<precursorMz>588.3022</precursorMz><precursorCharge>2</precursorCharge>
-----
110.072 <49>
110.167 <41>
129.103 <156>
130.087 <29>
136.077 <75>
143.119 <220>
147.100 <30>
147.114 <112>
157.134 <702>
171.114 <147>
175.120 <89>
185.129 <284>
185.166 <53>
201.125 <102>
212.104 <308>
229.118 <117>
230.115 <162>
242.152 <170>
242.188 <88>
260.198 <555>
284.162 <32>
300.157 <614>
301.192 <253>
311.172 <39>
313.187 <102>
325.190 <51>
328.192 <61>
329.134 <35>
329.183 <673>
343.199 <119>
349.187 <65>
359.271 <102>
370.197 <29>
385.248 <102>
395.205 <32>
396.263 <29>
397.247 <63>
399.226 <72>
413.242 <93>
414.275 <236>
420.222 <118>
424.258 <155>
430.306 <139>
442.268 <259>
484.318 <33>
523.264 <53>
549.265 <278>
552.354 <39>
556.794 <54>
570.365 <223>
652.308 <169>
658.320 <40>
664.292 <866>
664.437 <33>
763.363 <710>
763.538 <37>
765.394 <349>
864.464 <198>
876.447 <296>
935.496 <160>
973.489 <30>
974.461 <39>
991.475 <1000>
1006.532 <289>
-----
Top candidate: AIDLVDEASSR
Assignment confidence: 0.99
Precursor mass error: +5.8 ppm | Matched intensity: 46% | Cleavages seen: 8 of 10 | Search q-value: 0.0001 | Observed mass: 1174.590 Da
Fragment annotation: y9 991.475, y6 664.292, y7 763.363, a2 157.134, b3 300.157, y8 876.447, b2 185.129, y5 549.265, y4 420.222, internal ID 229.118, a4 385.248, internal ID-CO 201.125, b4 413.242, y1 175.120, y3 349.187

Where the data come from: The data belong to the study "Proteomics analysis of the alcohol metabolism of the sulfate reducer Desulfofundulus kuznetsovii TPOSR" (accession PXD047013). Taxon: Desulfofundulus sp. TPOSR. Conditions of this sample: strain: TPOSR (DSM 110707); genome: GCF_011393055.1; material: cells; treatment: lactate (20 mM) as electron donor; time: mid-exponential phase. Digestion: trypsin. Instrument: Orbitrap Exploris 480; fragmentation: HCD.